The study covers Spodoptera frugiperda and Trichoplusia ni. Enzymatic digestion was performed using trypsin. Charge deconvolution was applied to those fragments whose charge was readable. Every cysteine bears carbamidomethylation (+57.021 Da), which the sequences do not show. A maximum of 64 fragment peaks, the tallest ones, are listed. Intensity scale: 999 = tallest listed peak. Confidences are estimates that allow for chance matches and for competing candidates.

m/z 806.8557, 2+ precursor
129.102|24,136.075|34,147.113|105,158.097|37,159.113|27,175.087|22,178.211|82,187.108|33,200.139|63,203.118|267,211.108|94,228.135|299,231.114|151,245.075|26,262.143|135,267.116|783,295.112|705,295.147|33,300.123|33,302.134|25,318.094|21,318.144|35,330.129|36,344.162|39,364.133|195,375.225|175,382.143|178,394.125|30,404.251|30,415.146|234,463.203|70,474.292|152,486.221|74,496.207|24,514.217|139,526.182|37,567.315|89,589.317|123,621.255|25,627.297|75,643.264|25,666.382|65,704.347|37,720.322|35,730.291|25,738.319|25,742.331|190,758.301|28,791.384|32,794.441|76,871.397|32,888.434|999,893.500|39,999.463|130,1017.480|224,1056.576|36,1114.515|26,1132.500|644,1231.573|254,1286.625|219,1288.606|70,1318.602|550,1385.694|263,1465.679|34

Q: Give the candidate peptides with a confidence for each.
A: M[Oxidation]FSVDEPSDDVLDK - 0.99

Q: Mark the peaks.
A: 129.102 is y1-H2O, 147.113 is y1, 159.113 is SV-CO internal, 187.108 is SV internal, 231.114 is b2-CH4SO, 262.143 is y2, 267.116 is a2, 295.112 is b2, 302.134 is SVD internal, 318.094 is SDD internal, 318.144 is b3-CH4SO, 330.129 is DDV internal, 364.133 is b3-H2O, 375.225 is y3, 382.143 is b3, 415.146 is PSDD internal, 463.203 is b4-H2O, 474.292 is y4, 514.217 is PSDDV internal, 589.317 is y5, 627.297 is PSDDVL internal, 704.347 is y6, 791.384 is y7, 871.397 is y8-NH3, 888.434 is y8, 999.463 is y9-H2O, 1017.480 is y9, 1132.500 is y10, 1231.573 is y11, 1318.602 is y12, 1465.679 is y13

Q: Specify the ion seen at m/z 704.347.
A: That peak, m/z 704.347, is y6: the last 6 residues (DDVLDK), charge 1+.